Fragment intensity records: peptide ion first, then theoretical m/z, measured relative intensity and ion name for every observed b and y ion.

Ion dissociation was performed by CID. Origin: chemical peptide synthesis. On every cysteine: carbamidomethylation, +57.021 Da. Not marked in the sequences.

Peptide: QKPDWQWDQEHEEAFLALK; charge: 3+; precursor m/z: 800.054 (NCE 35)
> 257.1608 1 b2
> 260.1969 3 y2
> 296.1969 1 y5^2
> 328.1635 1 b5^2
> 331.2340 5 y3
> 354.2136 1 b3
> 392.1928 3 b6^2
> 396.2367 1 y7^2
> 444.3181 2 y4
> 460.7580 1 y8^2
> 469.2405 1 b4
> 485.2325 1 b7^2
> 529.2875 13 y9^2
> 591.3865 4 y5
> 593.8088 6 y10^2
> 606.7753 2 b9^2
> 655.3198 2 b5
> 657.8381 35 y11^2
> 662.4236 15 y6
> 671.2966 4 b10^2
> 715.3515 47 y12^2
> 783.3784 11 b6
> 791.4662 23 y7
> 808.3912 23 y13^2
> 868.8686 4 b13^2
> 872.4205 19 y14^2
> 920.5088 15 y8
> 965.4601 100 y15^2
> 969.4577 9 b7
> 977.9214 3 b15^2
> 1022.9736 7 y16^2
> 1057.5676 10 y9
> 1069.9819 4 b17^2
> 1084.4846 1 b8
> 1135.5475 2 y18^2
> 1186.6102 1 y10
> 1212.5432 1 b9
> 1314.6688 4 y11
> 1341.5858 1 b10
> 1429.6958 2 y12
> 1615.7751 2 y13

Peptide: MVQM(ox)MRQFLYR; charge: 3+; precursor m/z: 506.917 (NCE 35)
> 175.1190 1 y1
> 226.1368 1 y3^2
> 231.1162 13 b2
> 299.6710 1 y4^2
> 338.1823 3 y2
> 359.1747 7 b3
> 363.7003 1 y5^2
> 397.1795 2 b6^2
> 441.7509 4 y6^2
> 451.2664 7 y3
> 461.2088 6 b7^2
> 534.7430 5 b8^2
> 580.7888 35 y8^2
> 591.2850 2 b9^2
> 598.3348 5 y4
> 637.2506 3 b5
> 644.8181 100 y9^2
> 672.8167 1 b10^2
> 694.3523 34 y10^2
> 726.3933 2 y5
> 793.3517 1 b6
> 882.4944 1 y6
> 921.4103 1 b7
> 1068.4788 1 b8

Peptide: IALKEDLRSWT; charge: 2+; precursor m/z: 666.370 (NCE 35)
> 278.1787 1 b5^2
> 298.2125 6 b3
> 306.1448 2 y2
> 389.1981 1 y6^2
> 392.2342 1 b7^2
> 393.1768 1 y3
> 426.3075 8 b4
> 453.7194 1 y7^2
> 470.2847 9 b8^2
> 513.8007 6 b9^2
> 517.7669 50 y8^2
> 549.2780 39 y4
> 555.3501 16 b5
> 574.3090 76 y9^2
> 606.8404 96 b10^2
> 609.8275 46 y10^2
> 662.3621 2 y5
> 670.3770 7 b6
> 777.3890 41 y6
> 783.4611 6 b7
> 906.4316 100 y7
> 939.5622 15 b8
> 1026.5942 4 b9
> 1034.5265 30 y8
> 1147.6106 10 y9
> 1212.6736 5 b10
> 1218.6477 2 y10

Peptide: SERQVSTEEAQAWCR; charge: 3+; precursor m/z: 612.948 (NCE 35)
> 175.1190 2 y1
> 187.0951 1 b3^2
> 217.0819 1 b2
> 251.1244 1 b4^2
> 261.1181 1 y3^2
> 300.6586 2 b5^2
> 335.1496 23 y2
> 344.1747 2 b6^2
> 360.6660 5 y5^2
> 373.1830 2 b3
> 394.6985 1 b7^2
> 396.1845 4 y6^2
> 459.2198 6 b8^2
> 460.7058 4 y7^2
> 501.2416 4 b4
> 521.2289 88 y3
> 523.7411 20 b9^2
> 525.2271 3 y8^2
> 559.2596 34 b10^2
> 575.7509 2 y9^2
> 592.2661 50 y4
> 600.3100 18 b5
> 619.2670 1 y10^2
> 623.2889 9 b11^2
> 658.8075 100 b12^2
> 668.8011 1 y11^2
> 687.3420 6 b6
> 720.3246 35 y5
> 751.8472 17 b13^2
> 788.3897 5 b7
> 791.3617 13 y6
> 810.8810 2 y13^2
> 831.8625 34 b14^2
> 875.4023 1 y14^2
> 917.4323 6 b8
> 920.4043 6 y7
> 1046.4749 6 b9
> 1049.4469 2 y8
> 1117.5120 5 b10
> 1245.5706 1 b11
> 1316.6077 1 b12

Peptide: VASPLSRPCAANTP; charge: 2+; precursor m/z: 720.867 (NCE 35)
> 217.1183 1 y2
> 258.1448 1 b3
> 331.1612 1 y3
> 355.1976 1 b4
> 356.2110 1 b7^2
> 402.1983 1 y4
> 443.7136 1 y8^2
> 468.2816 1 b5
> 473.2354 1 y5
> 520.2713 1 b10^2
> 543.7717 1 y10^2
> 555.3137 1 b6
> 555.7899 1 b11^2
> 592.2980 12 y11^2
> 612.8113 5 b12^2
> 633.2661 1 y6
> 635.8141 8 y12^2
> 663.3351 100 b13^2
> 671.3326 1 y13^2
> 730.3188 3 y7
> 808.4676 1 b8
> 886.4200 2 y8
> 968.4982 2 b9
> 973.4520 2 y9
> 1039.5353 4 b10
> 1086.5360 1 y10
> 1110.5724 4 b11
> 1183.5889 2 y11
> 1224.6154 5 b12
> 1270.6208 1 y12
> 1325.6631 3 b13

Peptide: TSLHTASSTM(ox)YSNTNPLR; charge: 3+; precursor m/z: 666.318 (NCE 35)
> 193.1315 1 y3^2
> 250.1530 4 y4^2
> 288.2030 4 y2
> 300.6768 1 y5^2
> 302.1711 1 b3
> 306.1610 1 b6^2
> 349.6770 4 b7^2
> 357.6983 2 y6^2
> 385.2558 78 y3
> 393.1931 1 b8^2
> 401.2143 5 y7^2
> 439.2299 3 b4
> 443.7169 4 b9^2
> 482.7460 30 y8^2
> 499.2987 100 y4
> 517.2346 40 b10^2
> 540.2776 3 b5
> 556.2637 33 y9^2
> 598.7662 65 b11^2
> 600.3464 54 y5
> 606.7875 10 y10^2
> 611.3148 13 b6
> 642.2823 69 b12^2
> 650.3035 14 y11^2
> 693.8195 6 y12^2
> 698.3468 12 b7
> 699.3037 41 b13^2
> 714.3893 69 y6
> 749.8276 56 b14^2
> 785.3788 17 b8
> 801.4213 63 y7
> 806.8490 68 b15^2
> 848.3914 2 y15^2
> 886.4265 18 b9
> 904.9334 1 y16^2
> 948.4495 7 y17^2
> 964.4847 54 y8
> 1033.4619 27 b10
> 1111.5200 5 y9
> 1196.5253 8 b11
> 1283.5573 3 b12
> 1397.6002 1 b13

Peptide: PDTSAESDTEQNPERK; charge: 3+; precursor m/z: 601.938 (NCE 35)
> 213.0870 8 b2
> 265.1583 2 y4^2
> 303.2139 5 y2
> 314.1347 5 b3
> 322.1797 2 y5^2
> 386.2090 5 y6^2
> 401.1667 4 b4
> 432.2565 1 y3
> 450.7303 2 y7^2
> 472.2038 4 b5
> 501.2542 29 y8^2
> 529.3093 13 y4
> 558.7676 6 y9^2
> 602.2836 1 y10^2
> 643.3522 7 y5
> 666.8049 20 y11^2
> 688.2784 2 b7
> 702.3235 34 y12^2
> 745.8395 42 y13^2
> 771.4108 6 y6
> 796.3633 100 y14^2
> 803.3054 11 b8
> 829.3505 5 b15^2
> 853.8768 26 y15^2
> 900.4534 2 y7
> 904.3530 2 b9
> 1001.5010 2 y8
> 1033.3956 1 b10
> 1116.5280 1 y9
> 1161.4542 1 b11
> 1203.5601 1 y10
> 1275.4972 1 b12
> 1332.6027 1 y11

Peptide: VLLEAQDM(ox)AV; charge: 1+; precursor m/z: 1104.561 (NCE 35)
> 326.2438 1 b3
> 336.1588 1 y3
> 451.1857 4 y4
> 455.2864 3 b4
> 526.3235 7 b5
> 579.2443 14 y5
> 650.2814 31 y6
> 654.3821 19 b6
> 769.4091 27 b7
> 779.3240 12 y7
> 892.4081 25 y8
> 916.4445 36 b8
> 987.4816 100 b9
> 1005.4921 2 y9

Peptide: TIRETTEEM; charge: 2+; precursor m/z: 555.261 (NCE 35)
> 215.1390 19 b2
> 279.1009 21 y2
> 301.1689 2 b5^2
> 371.2401 30 b3
> 408.1435 19 y3
> 416.2140 17 b7^2
> 448.1949 10 y7^2
> 480.7353 80 b8^2
> 500.2827 23 b4
> 509.1912 28 y4
> 601.3304 22 b5
> 610.2389 8 y5
> 702.3781 36 b6
> 739.2814 10 y6
> 831.4207 86 b7
> 895.3826 38 y7
> 960.4633 100 b8
> 1008.4666 1 y8

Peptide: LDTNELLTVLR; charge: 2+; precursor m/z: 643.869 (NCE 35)
> 229.1183 6 b2
> 288.2030 23 y2
> 301.2052 1 y5^2
> 330.1660 4 b3
> 387.2714 28 y3
> 422.2686 1 y7^2
> 444.2089 4 b4
> 479.2900 1 y8^2
> 488.3191 100 y4
> 529.8138 30 y9^2
> 573.2515 25 b5
> 587.3273 2 y10^2
> 601.4032 70 y5
> 686.3356 27 b6
> 714.4872 61 y6
> 799.4196 35 b7
> 843.5298 21 y7
> 900.4673 8 b8
> 957.5728 15 y8
> 999.5357 10 b9
> 1058.6205 24 y9
> 1112.6198 8 b10
> 1173.6473 4 y10

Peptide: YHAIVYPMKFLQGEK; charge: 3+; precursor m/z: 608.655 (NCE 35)
> 186.5870 1 b3^2
> 231.1214 1 y4^2
> 243.1290 5 b4^2
> 276.1554 2 y2
> 301.1295 28 b2
> 333.1768 2 y3
> 361.1976 1 y6^2
> 372.1666 9 b3
> 374.1949 3 b6^2
> 422.7213 5 b7^2
> 425.2451 4 y7^2
> 461.2354 7 y4
> 485.2507 6 b4
> 488.2415 4 b8^2
> 539.2917 14 y9^2
> 552.2889 8 b9^2
> 574.3195 8 y5
> 584.3191 11 b5
> 620.8234 8 y10^2
> 625.8232 2 b10^2
> 670.3575 13 y11^2
> 682.3652 2 b11^2
> 721.3879 18 y6
> 726.8996 26 y12^2
> 746.3945 3 b12^2
> 747.3824 9 b6
> 762.4182 100 y13^2
> 774.9052 3 b13^2
> 830.9476 4 y14^2
> 839.4265 4 b14^2
> 844.4352 2 b7
> 849.4828 5 y7
> 975.4757 7 b8
> 980.5234 3 y8
> 1077.5762 8 y9
> 1103.5707 1 b9
> 1240.6394 2 y10
> 1250.6390 1 b10
> 1339.7079 1 y11
> 1523.8291 1 y13

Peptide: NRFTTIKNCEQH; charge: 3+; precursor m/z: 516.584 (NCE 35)
> 156.0768 16 y1
> 207.0926 1 y3^2
> 271.1513 6 b2
> 284.1353 7 y2
> 310.6612 1 b5^2
> 344.1294 7 y5^2
> 367.2032 1 b6^2
> 408.1769 23 y6^2
> 413.1779 4 y3
> 418.2197 8 b3
> 431.2507 2 b7^2
> 464.7189 7 y7^2
> 488.2722 12 b8^2
> 519.2674 1 b4
> 565.7666 2 y9^2
> 568.2875 5 b9^2
> 573.2086 16 y4
> 620.3151 29 b5
> 632.8088 32 b10^2
> 639.3008 5 y10^2
> 687.2515 69 y5
> 696.8381 55 b11^2
> 717.3513 1 y11^2
> 733.3992 100 b6
> 815.3464 15 y6
> 861.4941 13 b7
> 928.4305 2 y7
> 975.5370 1 b8
> 1029.4781 1 y8
> 1264.6102 1 b10

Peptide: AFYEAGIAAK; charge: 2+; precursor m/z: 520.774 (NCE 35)
> 147.1128 1 y1
> 218.1499 4 y2
> 219.1128 24 b2
> 289.1870 10 y3
> 330.1898 1 y7^2
> 382.1761 9 b3
> 402.2711 4 y4
> 411.7214 30 y8^2
> 459.2926 22 y5
> 485.2556 5 y9^2
> 511.2187 14 b4
> 530.3297 18 y6
> 582.2559 12 b5
> 639.2773 3 b6
> 659.3723 25 y7
> 752.3614 10 b7
> 822.4356 100 y8
> 823.3985 51 b8
> 894.4356 6 b9
> 969.5040 1 y9

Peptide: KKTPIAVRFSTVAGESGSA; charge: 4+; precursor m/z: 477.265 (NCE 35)
> 177.0870 4 y2
> 179.6261 1 b3^2
> 213.8111 1 b6^3
> 228.1525 1 b4^2
> 234.1084 2 y3
> 257.1972 1 b2
> 284.6945 5 b5^2
> 298.8676 1 b8^3
> 320.2130 1 b6^2
> 321.1405 4 y4
> 358.2449 1 b3
> 369.7473 1 b7^2
> 376.9011 2 b10^3
> 410.5837 9 b11^3
> 443.6065 45 b12^3
> 450.1831 1 y5
> 455.2976 100 b4
> 467.2855 13 b13^3
> 486.2927 4 b14^3
> 507.2045 4 y6
> 521.3320 2 b9^2
> 558.3176 32 b16^3
> 564.8480 6 b10^2
> 568.3817 4 b5
> 577.3247 20 b17^3
> 584.7833 3 y12^2
> 593.3196 8 y18^3
> 615.3719 36 b11^2
> 634.3175 3 y13^2
> 639.4188 2 b6
> 664.9061 66 b12^2
> 669.8361 3 y14^2
> 677.3101 1 y8
> 700.4246 10 b13^2
> 726.3781 1 y15^2
> 728.9354 4 b14^2
> 738.4872 1 b7
> 774.9045 1 y16^2
> 778.3577 1 y9
> 793.4567 6 b15^2
> 825.4283 1 y17^2
> 865.3898 2 y10
> 865.4834 2 b17^2
> 889.4758 1 y18^2
> 894.5883 1 b8